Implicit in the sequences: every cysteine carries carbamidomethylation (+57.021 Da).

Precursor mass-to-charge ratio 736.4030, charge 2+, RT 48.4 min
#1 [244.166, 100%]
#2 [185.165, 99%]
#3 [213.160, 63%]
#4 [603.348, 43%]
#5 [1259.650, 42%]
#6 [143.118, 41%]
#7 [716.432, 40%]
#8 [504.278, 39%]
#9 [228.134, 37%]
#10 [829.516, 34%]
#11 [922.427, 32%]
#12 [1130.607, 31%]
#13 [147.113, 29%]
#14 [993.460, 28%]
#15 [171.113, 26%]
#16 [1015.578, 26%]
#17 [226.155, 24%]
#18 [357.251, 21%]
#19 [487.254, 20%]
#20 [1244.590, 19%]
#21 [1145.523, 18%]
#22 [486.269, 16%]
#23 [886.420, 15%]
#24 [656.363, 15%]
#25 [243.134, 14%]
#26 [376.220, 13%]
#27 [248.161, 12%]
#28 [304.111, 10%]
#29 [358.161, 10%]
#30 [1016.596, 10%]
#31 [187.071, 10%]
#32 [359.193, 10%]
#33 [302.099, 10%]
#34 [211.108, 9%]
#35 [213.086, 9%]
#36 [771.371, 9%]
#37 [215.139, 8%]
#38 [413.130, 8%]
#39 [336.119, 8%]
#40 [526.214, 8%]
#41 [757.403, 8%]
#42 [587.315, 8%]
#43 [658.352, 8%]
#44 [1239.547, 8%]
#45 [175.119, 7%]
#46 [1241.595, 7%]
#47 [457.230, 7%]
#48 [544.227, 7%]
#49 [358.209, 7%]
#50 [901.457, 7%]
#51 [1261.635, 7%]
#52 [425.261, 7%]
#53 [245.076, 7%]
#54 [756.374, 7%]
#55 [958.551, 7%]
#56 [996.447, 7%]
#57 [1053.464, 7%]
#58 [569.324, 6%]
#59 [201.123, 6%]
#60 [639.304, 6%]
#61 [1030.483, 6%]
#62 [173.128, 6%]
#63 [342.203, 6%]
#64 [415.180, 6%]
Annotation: {"a2+": 185.165, "b2+": 213.160, "y5+": 603.348, "y11+": 1259.650, "y6+": 716.432, "y4+": 504.278, "int. VQ": 228.134, "y7+": 829.516, "y10+": 1130.607, "y1+": 147.113, "y9+": 1015.578, "y4-NH3+": 487.254, "y4-H2O+": 486.269, "int. LE": 243.134, "y3+": 376.220, "y2+": 248.161, "int. LED": 358.161, "int. GE": 187.071, "y3-NH3+": 359.193, "int. EDG": 302.099, "int. LE-CO": 215.139, "b4+": 457.230, "y3-H2O+": 358.209, "int. ED": 245.076, "b7+": 756.374, "y8+": 958.551, "b3+": 342.203, "int. LEDG": 415.180}
Ranked matches:
* VLEDGELLVQQTK - 0.99
Monoisotopic mass: 1470.7930 Da | Matched intensity: 55% | Protein match: Vesicle-fusing ATPase (NSF, A0A3Q1LSE5) | Observed mass: 1470.791 Da

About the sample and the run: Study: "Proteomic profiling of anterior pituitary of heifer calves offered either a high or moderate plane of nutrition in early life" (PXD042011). Species of origin: Bos taurus. Experimental condition: material: anterior pituitary; time: 21 weeks of age. Cleavage enzyme: trypsin. Setup: Q Exactive HF, HCD.